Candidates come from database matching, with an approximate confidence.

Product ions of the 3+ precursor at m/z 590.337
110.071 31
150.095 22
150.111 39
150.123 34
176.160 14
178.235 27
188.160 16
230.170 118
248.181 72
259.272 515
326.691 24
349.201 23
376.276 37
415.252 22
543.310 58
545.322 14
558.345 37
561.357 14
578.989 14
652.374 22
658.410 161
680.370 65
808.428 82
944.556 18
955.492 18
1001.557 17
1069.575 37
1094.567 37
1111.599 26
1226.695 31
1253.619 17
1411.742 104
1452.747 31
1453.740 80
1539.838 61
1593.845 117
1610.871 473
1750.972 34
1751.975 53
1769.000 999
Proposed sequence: (+229.16)-GQQHQFRPGQK(+229.16)
Confidence: 99%
Molecular formula: C72[13C]8H127N23[15N]2O20
Calculated monoisotopic mass: 1767.9898 Da
Intensity explained: 48%
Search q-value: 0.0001
Source protein: Uncharacterized protein YjzC (yjzC, O34585)
Protein's organism: Bacillus subtilis
Measured neutral mass: 1767.989 Da
Residues whose order the peaks leave open: G1-Q2, G9-Q10
Annotation:
110.071 31 Imm-H
150.095 22 ?
150.111 39 ?
150.123 34 ?
176.160 14 ?
178.235 27 ?
188.160 16 ?
230.170 118 whole tag
248.181 72 ?
259.272 515 ?
326.691 24 ?
349.201 23 ?
376.276 37 y1+
415.252 22 b2+
543.310 58 b3+
545.322 14 y7++
558.345 37 ?
561.357 14 y3+
578.989 14 ?
652.374 22 a4+
658.410 161 y4+
680.370 65 b4+
808.428 82 b5+
944.556 18 y6-NH3+
955.492 18 b6+
1001.557 17 ?
1069.575 37 ?
1094.567 37 b7-NH3+
1111.599 26 b7+
1226.695 31 y8+
1253.619 17 ?
1411.742 104 ?
1452.747 31 ?
1453.740 80 ?
1539.838 61 ?
1593.845 117 ?
1610.871 473 ?
1750.972 34 ?
1751.975 53 ?
1769.000 999 prec+

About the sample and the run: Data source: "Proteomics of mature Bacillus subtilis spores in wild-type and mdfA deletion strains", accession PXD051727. The specimen is from Bacillus subtilis PY79. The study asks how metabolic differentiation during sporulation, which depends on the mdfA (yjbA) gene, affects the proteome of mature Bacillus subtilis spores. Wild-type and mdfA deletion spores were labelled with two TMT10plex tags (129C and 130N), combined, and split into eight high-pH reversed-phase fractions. Sample details: strain: PY79; material: mature spores; extract: high pH reversed-phase peptide fraction; fraction: 6. Cleavage enzyme: trypsin. Instrument for these spectra: Orbitrap Fusion.